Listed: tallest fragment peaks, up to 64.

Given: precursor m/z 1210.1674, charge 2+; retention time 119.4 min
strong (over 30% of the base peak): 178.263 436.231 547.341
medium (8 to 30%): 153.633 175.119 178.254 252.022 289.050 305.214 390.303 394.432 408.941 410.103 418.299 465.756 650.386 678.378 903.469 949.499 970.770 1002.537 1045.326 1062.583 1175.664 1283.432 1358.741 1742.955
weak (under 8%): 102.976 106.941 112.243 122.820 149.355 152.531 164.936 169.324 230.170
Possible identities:
1. [TMTpro]-LEMPSSLLLEVPALADFNR, probability 0.99
Elemental formula: C103[13C]7H180N24[15N]2O32S
Monoisotopic mass: 2418.3153 Da
Precursor mass error: +2.0 ppm
Share of listed intensity explained: 48%
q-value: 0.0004
Protein match: Dystrophin (Dmd, P11531)
Residues: 2452-2470
Species: Mus musculus
Order not shown by the fragments: P4-S6, L9-E10, P12-D16, F17-N18
Fragment ions:
175.119: y1
305.214: intact tag
390.303: a1
418.299: b1
436.231: y3
547.341: b2
650.386: a3
678.378: b3
903.469: y8
949.499: b6
1002.537: y9
1062.583: b7
1175.664: b8

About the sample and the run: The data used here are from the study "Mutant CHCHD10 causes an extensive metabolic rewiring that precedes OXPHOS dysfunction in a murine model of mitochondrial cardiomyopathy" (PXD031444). Organism of origin: Mus musculus. Sample conditions: material: heart. The proteins were cleaved with trypsin. Instrument: Orbitrap Fusion Lumos, HCD.